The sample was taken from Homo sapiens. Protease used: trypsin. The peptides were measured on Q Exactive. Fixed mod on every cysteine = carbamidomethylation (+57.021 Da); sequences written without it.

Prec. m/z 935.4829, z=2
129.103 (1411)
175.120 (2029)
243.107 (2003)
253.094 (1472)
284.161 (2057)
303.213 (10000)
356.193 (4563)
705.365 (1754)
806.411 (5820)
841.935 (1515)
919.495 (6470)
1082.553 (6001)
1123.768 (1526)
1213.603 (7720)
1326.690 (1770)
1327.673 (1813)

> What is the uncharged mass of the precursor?
(m/z − 1.00728) × 2 = 1868.951 Da.

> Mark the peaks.
175.120 is y1 +R, 303.213 is y2 +K, 705.365 is y6, 806.411 is y7 +T, 919.495 is y8 +L, 1082.553 is y9 +Y, 1213.603 is y10 +M, 1326.690 is y11 +I, 284.161 is b3-H2O, 243.107 is GGQ internal, 356.193 is IGGQ internal

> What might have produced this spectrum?
STIGGQIMYLTGMVDKR
Chance of being right: 99%
Competing matches: n/a